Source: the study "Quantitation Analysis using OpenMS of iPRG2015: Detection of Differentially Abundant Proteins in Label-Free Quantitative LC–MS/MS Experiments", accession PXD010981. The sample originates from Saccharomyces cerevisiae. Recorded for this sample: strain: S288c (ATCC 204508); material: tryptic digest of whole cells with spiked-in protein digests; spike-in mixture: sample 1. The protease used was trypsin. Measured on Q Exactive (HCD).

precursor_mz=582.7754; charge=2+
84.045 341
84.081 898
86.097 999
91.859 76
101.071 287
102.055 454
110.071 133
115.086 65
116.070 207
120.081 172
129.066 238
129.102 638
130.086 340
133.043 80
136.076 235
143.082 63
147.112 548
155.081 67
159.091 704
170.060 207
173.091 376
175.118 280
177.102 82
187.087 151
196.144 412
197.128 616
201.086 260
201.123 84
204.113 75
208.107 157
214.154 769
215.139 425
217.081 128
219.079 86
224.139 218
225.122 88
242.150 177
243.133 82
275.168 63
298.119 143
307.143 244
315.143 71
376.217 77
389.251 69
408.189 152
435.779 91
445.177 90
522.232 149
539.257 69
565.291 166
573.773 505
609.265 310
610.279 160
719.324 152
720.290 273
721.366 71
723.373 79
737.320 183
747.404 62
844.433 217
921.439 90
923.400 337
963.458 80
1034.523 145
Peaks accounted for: [(84.045, "immonium Q-NH3"), (84.081, "immonium K-NH3"), (86.097, "immonium L/I"), (101.071, "a1"), (129.102, "y1-H2O"), (130.086, "y1-NH3"), (133.043, "immonium C(cam)"), (147.112, "y1"), (159.091, "immonium W"), (214.154, "a2"), (224.139, "b2-H2O"), (225.122, "b2-NH3"), (242.150, "b2"), (307.143, "y2"), (315.143, "internal-WQ"), (408.189, "y3"), (522.232, "y4"), (539.257, "b4-NH3"), (573.773, "p-H2O++"), (609.265, "y5"), (720.290, "y6-NH3"), (737.320, "y6"), (923.400, "y7")]
Possible sequences:
1) QIWQSNTC(+57.02)K - 99%
Calculated monoisotopic mass: 1163.5393 Da
Precursor error: -2.7 ppm
Share of listed intensity explained: 55%
Bonds covered: 7 of 8
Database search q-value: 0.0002
From protein: GDP-Man:Man(3)GlcNAc(2)-PP-Dol alpha-1,2-mannosyltransferase (ALG11, P53954)
Species: Saccharomyces cerevisiae
Precursor neutral mass: 1163.536 Da
Order not shown by the fragments: Q1-I2